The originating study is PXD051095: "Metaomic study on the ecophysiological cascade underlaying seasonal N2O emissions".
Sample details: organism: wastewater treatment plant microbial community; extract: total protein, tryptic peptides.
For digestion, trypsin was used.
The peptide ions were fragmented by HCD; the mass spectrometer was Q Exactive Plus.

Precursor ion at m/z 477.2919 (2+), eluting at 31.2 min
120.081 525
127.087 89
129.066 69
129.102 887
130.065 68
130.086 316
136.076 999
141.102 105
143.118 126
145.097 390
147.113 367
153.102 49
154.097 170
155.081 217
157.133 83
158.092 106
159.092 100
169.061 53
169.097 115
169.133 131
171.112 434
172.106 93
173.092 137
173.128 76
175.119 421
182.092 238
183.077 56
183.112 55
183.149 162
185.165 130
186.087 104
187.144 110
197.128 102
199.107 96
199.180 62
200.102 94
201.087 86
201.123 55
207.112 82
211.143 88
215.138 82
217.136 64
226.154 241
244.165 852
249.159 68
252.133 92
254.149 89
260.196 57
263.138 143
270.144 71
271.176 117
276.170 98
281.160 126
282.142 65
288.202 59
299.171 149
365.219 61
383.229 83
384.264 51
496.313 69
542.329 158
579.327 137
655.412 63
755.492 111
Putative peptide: QAVLGAGLPK
Probability correct: 99%
Molecular formula: C43H76N12O12
Monoisotopic mass: 952.5706 Da
Intensity explained: 38%
Backbone bonds with an ion: 5 of 9
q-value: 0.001
Neutral mass: 952.569 Da
Order not shown by the fragments: Q1-A2, G5-L8
Peak labels:
ion	m/z
y1-H2O	129.102
y1-NH3	130.086
y1	147.113
a2	172.106
b2-H2O	182.092
b2-NH3	183.077
internal GAG	186.087
b2	200.102
y2-H2O	226.154
y2	244.165
a3	271.176
b3-H2O	281.160
b3-NH3	282.142
b3	299.171
y6	542.329
b7-H2O	579.327
y7	655.412